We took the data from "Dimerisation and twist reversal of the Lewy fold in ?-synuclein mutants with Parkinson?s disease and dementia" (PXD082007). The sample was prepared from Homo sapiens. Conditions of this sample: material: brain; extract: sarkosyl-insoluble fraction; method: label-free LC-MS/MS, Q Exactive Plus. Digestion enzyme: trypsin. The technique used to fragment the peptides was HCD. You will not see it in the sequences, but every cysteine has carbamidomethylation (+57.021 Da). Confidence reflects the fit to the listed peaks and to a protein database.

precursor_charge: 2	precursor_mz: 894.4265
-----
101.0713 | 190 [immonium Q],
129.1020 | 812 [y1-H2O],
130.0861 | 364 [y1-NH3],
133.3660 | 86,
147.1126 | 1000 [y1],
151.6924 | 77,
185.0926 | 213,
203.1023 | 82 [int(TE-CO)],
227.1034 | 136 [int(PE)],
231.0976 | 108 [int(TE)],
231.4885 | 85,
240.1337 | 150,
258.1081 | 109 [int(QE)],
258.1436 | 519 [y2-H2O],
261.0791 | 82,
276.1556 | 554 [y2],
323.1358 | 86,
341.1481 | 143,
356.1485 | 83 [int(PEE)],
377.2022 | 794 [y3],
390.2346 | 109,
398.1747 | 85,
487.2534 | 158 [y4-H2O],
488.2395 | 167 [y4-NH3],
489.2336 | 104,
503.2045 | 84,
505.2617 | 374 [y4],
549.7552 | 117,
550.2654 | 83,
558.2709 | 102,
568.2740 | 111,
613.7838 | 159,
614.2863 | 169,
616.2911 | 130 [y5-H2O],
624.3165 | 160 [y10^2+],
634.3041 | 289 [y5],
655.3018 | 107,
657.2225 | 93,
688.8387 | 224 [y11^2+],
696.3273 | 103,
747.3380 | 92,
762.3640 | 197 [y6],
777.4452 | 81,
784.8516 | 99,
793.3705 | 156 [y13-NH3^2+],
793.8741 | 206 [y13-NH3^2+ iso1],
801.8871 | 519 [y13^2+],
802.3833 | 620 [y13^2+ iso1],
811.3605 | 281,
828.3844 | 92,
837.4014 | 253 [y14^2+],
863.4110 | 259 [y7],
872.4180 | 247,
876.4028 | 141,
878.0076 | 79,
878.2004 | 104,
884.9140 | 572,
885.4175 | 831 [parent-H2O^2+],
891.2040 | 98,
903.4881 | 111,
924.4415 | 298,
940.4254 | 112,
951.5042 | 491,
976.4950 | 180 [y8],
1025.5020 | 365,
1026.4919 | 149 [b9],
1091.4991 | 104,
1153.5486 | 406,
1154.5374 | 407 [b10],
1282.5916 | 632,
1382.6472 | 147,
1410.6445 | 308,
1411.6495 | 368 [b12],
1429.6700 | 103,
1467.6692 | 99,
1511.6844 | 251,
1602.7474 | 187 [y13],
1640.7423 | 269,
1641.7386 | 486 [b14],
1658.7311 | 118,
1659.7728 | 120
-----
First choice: (+43.01)-AAPEERDLTQEQTEK, probability 0.90
Formula: C72H118N22O31; Share of listed intensity explained: 58%; Cleavages seen: 12 of 14; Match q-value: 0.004